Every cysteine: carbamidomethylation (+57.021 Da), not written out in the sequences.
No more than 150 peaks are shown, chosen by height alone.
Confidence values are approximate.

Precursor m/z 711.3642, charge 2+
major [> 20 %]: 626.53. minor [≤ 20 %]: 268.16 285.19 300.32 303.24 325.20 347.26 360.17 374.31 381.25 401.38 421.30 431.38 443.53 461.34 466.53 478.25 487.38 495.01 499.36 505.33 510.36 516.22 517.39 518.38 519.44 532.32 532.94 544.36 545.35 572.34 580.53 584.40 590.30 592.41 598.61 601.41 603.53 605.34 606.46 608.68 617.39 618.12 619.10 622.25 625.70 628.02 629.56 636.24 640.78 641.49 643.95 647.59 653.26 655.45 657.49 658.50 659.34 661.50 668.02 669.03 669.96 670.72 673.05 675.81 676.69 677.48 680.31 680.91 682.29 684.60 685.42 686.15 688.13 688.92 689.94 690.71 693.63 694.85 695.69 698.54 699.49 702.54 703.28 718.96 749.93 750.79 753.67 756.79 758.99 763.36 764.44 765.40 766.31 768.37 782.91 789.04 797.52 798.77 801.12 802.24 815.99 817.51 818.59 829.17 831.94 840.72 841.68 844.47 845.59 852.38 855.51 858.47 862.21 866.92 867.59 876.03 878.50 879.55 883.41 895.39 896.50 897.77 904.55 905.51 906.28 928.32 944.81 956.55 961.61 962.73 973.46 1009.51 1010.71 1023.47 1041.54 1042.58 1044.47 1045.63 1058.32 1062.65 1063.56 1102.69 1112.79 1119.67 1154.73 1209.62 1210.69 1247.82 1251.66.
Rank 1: GLPLYICSGTGQR
Conf.: firm, 99%
Modified residues: only the fixed ones; Monoisotopic mass: 1420.7133 Da; Precursor error: +0.4 ppm; Observed mass: 1420.714 Da; Residues whose order the peaks leave open: G1-L2, P3-L4, G11-R13
Assigned peaks:
- y11++, 626.53
- y7+, 765.40
- y8+, 878.50
- parent-H2O++, 702.54
- b6+, 657.49
- y9+, 1041.54
- y6+, 605.34
- b5+, 544.36
- b6+ isotope, 658.50
- y8+ isotope, 879.55
- y5+, 518.38
- y4+, 461.34
- y7+ isotope, 766.31
- y3+, 360.17
- b7+, 817.51
- b8+, 904.55
- y11-H2O++, 617.39
- y6+ isotope, 606.46
- y9+ isotope, 1042.58
- b5+ isotope, 545.35
- b8+ isotope, 905.51
- b7+ isotope, 818.59
- y5+ isotope, 519.44

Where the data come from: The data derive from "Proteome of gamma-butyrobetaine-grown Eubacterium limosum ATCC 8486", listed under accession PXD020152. The sample was obtained from Eubacterium limosum. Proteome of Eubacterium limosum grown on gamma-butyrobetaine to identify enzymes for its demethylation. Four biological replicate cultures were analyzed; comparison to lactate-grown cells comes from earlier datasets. Recorded for this sample: strain: ATCC 8486; genome: CP019962.1; material: cells; treatment: gamma-butyrobetaine as growth substrate; dose: 50 mM; medium: defined anaerobic low salt medium. The sample was digested using trypsin. Data were collected on Orbitrap Fusion. Fragment m/z values are accurate only to about 0.5.